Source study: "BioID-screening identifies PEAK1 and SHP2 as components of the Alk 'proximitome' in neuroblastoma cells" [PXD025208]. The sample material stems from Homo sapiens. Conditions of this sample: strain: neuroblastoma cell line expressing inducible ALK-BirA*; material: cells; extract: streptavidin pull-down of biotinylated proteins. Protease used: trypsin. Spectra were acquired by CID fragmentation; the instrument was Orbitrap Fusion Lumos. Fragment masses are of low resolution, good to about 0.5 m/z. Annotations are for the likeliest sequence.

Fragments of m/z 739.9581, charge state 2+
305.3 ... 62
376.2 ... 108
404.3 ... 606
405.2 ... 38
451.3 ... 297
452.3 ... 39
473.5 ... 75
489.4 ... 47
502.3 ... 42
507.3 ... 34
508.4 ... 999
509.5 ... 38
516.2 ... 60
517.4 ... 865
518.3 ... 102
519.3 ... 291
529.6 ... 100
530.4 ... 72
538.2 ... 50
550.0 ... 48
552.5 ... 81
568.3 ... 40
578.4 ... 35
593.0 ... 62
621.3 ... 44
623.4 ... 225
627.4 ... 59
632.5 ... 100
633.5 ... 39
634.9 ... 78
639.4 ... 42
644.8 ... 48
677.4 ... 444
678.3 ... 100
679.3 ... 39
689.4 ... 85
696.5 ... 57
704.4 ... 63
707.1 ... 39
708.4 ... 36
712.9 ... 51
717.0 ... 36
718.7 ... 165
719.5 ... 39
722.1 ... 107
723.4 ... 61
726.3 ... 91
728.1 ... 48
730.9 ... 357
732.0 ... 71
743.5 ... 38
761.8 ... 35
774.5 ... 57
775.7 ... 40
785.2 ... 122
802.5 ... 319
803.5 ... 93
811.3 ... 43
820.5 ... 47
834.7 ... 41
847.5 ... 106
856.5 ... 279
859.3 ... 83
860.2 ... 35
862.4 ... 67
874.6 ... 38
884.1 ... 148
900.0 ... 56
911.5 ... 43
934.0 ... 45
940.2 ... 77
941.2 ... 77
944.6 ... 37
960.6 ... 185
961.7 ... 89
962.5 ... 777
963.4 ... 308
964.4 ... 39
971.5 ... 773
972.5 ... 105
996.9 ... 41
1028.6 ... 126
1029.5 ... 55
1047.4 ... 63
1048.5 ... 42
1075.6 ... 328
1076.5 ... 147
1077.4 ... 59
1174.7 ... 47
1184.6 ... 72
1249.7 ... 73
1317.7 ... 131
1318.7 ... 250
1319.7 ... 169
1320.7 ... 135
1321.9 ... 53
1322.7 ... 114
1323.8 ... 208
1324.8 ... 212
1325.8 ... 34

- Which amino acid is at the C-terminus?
  Lysine, K.

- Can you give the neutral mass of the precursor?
  Computed: 1477.902 Da. Method: (m/z − 1.00728) × 2.

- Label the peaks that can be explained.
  {"376.2": "a1", "404.3": "b1", "405.2": "b1 isotope", "451.3": "y1", "452.3": "y1 isotope", "519.3": "b2", "632.5": "b3", "633.5": "b3 isotope", "677.4": "y3", "678.3": "y3 isotope", "689.4": "b4", "730.9": "parent-H2O^2", "774.5": "a5", "802.5": "b5", "803.5": "b5 isotope", "847.5": "y5", "960.6": "y6", "961.7": "y6 isotope", "1028.6": "b7", "1029.5": "b7 isotope", "1075.6": "y7", "1076.5": "y7 isotope"}

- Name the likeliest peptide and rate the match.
  [TMTpro]-VDLGLPEK[TMTpro] (0.99)

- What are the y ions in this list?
  y1, y3, y5, y6 and y7.